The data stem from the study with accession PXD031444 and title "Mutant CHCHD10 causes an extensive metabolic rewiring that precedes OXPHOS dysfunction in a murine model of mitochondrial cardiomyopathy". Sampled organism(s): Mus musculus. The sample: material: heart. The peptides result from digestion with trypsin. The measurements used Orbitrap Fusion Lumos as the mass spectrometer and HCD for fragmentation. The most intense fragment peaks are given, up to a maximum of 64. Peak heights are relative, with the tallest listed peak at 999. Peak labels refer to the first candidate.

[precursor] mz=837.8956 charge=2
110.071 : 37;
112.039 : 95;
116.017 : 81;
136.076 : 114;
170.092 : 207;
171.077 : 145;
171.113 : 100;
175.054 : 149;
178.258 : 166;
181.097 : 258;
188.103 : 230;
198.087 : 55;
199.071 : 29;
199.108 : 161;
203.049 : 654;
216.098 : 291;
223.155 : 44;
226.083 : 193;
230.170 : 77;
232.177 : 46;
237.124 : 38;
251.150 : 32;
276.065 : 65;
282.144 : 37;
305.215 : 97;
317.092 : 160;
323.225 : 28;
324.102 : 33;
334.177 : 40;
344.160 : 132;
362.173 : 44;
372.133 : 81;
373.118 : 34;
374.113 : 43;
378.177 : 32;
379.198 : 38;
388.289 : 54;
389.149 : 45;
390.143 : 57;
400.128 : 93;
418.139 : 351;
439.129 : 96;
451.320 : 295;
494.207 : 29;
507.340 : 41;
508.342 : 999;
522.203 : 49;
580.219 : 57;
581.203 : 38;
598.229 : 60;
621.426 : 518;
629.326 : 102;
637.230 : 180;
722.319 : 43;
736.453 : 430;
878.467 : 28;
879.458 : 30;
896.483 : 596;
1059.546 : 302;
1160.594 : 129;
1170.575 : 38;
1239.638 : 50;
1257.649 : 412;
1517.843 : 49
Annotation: 136.076 [imm. Y]; 171.113 [int LG]; 175.054 [a1]; 181.097 [int TP-18]; 188.103 [int NT-28]; 198.087 [int NT-18]; 199.108 [int TP]; 203.049 [b1]; 216.098 [int NT]; 276.065 [int C(cam)D]; 305.215 [intact tag]; 317.092 [b2]; 324.102 [int YC(cam)]; 344.160 [int PTY-18]; 362.173 [int PTY]; 389.149 [int C(cam)DL]; 390.143 [a3]; 400.128 [b3-18]; 418.139 [b3]; 439.129 [int YC(cam)D]; 451.320 [y1]; 508.342 [y2]; 522.203 [int PTYC(cam)]; 598.229 [b5-18]; 621.426 [y3]; 629.326 [y8(2+)]; 637.230 [int PTYC(cam)D]; 736.453 [y4]; 878.467 [y5-18]; 879.458 [y5-17]; 896.483 [y5]; 1059.546 [y6]; 1160.594 [y7]; 1239.638 [y8-18]; 1257.649 [y8]
Ranked matches:
1) (ac)-C(cam)NTPTYC(cam)DLGK(tmtpro) (confident)
Modifications: acetylation on the N-terminus, carbamidomethylation on C1, carbamidomethylation on C7 and a TMTpro tag on K11
Chemical formula: C64[13C]7H112N16[15N]2O24S2
Calculated monoisotopic mass: 1673.7714 Da
Matched intensity: 80%
Bond coverage: 10 of 10
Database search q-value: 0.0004
Taxon: Mus musculus
Measured neutral mass: 1673.777 Da